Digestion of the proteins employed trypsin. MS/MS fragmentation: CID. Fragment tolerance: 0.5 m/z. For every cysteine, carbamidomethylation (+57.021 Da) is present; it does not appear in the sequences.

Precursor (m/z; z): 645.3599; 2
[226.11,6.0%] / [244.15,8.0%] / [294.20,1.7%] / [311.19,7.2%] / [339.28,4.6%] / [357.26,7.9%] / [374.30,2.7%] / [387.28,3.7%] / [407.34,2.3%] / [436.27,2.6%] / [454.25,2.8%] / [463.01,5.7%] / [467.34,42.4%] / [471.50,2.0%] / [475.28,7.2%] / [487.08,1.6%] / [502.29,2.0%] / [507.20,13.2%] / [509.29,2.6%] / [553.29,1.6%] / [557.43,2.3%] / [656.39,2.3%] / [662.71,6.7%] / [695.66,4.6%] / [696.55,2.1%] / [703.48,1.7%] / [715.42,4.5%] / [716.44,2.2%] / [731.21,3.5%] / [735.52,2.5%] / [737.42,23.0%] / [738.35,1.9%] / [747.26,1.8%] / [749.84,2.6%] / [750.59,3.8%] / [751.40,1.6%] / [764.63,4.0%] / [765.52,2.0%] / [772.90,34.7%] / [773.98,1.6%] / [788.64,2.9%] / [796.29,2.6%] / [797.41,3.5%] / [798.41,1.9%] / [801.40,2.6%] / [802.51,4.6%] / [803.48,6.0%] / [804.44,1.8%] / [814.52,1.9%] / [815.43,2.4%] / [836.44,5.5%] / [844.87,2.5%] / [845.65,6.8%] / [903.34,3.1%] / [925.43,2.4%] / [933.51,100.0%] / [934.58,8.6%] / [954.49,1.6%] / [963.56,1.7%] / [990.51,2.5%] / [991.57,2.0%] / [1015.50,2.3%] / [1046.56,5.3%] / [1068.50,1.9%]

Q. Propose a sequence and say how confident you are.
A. ENIPVVYTGIGK
Estimated probability: 0.98
Close rivals: none found

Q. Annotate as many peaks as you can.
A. 226.11 b2-H2O; 244.15 b2; 339.28 b3-H2O; 374.30 y4; 436.27 b4-H2O; 454.25 b4; 467.34 y9++; 475.28 y5; 553.29 b5; 737.42 y7; 738.35 y7 isotope; 797.41 b7-H2O; 815.43 b7; 836.44 y8; 933.51 y9; 934.58 y9 isotope; 1046.56 y10

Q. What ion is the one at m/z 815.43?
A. The annotation at m/z 815.43 is b7, which stands for the first 7 residues (ENIPVVY), charge 1+.